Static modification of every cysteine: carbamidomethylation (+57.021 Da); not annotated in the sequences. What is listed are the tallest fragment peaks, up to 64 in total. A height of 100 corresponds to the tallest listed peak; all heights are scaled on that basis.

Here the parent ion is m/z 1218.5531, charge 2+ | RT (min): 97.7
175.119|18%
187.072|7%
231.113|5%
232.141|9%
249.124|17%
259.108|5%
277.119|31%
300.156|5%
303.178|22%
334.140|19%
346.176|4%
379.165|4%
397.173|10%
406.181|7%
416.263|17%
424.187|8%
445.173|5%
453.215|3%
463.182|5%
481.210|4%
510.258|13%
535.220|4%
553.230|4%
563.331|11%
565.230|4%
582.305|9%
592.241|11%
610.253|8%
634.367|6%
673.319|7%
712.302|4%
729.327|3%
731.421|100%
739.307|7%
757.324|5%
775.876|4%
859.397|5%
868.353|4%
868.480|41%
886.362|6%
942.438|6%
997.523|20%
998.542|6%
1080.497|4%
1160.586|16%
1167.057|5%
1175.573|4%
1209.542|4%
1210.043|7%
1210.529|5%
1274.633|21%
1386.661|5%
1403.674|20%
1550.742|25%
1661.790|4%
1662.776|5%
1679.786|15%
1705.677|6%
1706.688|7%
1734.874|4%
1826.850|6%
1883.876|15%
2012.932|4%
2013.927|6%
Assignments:
175.119 → y1
232.141 → y2
303.178 → y3
416.263 → y4
563.331 → y5
634.367 → y6
731.421 → y7
868.480 → y8
997.523 → y9
1160.586 → y10
1274.633 → y11
1403.674 → y12
1550.742 → y13
775.876 → y13(2+)
1679.786 → y14
1826.850 → y15
1883.876 → y16
942.438 → y16(2+)
2012.932 → y17
1080.497 → y18(2+)
277.119 → b2
424.187 → b3
553.230 → b4
610.253 → b5
757.324 → b6
886.362 → b7
1705.677 → b13
259.108 → b2-H2O
406.181 → b3-H2O
535.220 → b4-H2O
592.241 → b5-H2O
739.307 → b6-H2O
868.353 → b7-H2O
249.124 → a2
729.327 → a6
1209.542 → prec-H2O(2+)
1210.043 → prec-NH3(2+)
187.072 → int(EG)
334.140 → int(FEG)
463.182 → int(EGFE)
481.210 → int(FFEG)
1706.688 → b13 isotope
2013.927 → y17 isotope
Assignment: EFFEGFEFENYEHPAFIAGR
Match confidence: secure, 99%
Modifications: none; Calculated monoisotopic mass: 2435.0859 Da; Mass error: +2.4 ppm; Intensity explained: 83%; Backbone bonds with an ion: 18 of 19; Source protein: Phenylalanine--tRNA ligase beta subunit (pheT, A0A2L1CC63); Protein's organism: Methanococcus maripaludis; Residues the ladder does not order: E1-F2

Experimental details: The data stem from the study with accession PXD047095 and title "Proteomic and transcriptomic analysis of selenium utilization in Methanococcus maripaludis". The sample comes from Methanococcus maripaludis. Conditions of this sample: strain: JJ (DSM 2067); genome: CP026606; material: cells; medium: McSe medium. Peptides were generated by digestion with trypsin. The mass spectrometer used was Q Exactive, with HCD as the fragmentation method.